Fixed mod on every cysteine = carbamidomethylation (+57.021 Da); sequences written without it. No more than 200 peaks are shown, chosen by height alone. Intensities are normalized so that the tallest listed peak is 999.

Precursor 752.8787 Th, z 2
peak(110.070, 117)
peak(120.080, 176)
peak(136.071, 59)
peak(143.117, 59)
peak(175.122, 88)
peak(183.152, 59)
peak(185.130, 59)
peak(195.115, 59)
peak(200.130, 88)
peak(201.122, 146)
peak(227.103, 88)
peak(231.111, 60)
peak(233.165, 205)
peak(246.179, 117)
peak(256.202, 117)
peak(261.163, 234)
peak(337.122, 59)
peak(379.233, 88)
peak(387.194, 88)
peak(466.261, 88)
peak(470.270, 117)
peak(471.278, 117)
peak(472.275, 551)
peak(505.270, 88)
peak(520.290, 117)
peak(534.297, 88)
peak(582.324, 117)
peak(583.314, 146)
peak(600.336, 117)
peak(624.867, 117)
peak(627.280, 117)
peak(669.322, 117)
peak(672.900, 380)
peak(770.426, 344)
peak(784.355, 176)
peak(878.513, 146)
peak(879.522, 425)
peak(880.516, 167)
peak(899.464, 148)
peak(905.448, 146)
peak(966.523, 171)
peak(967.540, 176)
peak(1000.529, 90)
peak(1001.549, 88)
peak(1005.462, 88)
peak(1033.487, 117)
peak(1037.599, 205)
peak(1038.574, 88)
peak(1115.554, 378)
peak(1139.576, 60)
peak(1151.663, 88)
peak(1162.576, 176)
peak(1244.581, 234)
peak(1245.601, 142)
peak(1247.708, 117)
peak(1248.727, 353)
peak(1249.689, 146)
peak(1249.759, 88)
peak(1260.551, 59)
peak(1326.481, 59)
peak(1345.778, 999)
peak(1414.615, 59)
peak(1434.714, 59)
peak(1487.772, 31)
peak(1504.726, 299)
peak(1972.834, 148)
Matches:
- FLEDTEGIQPEVK (99%)
Calculated monoisotopic mass: 1503.7457 Da
Mass error: -1.9 ppm
Backbone bonds with an ion: 8 of 12
Observed mass: 1503.743 Da
Assignments: 472.28 [y4], 1115.55 [y10], 770.43 [y7], 261.16 [b2], 1244.58 [y11], 233.17 [a2], 120.08 [imm F], 899.46 [y8], 583.31 [y5-17], 246.18 [y2], 582.32 [y5-18], 600.34 [y5], 1033.49 [b9], 1000.53 [y9]

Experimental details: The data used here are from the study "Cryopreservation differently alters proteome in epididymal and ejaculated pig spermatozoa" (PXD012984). Material from Sus scrofa domesticus was analysed. Recorded for this sample: material: spermatozoa. Protease: trypsin. Source instrument: TripleTOF 5600.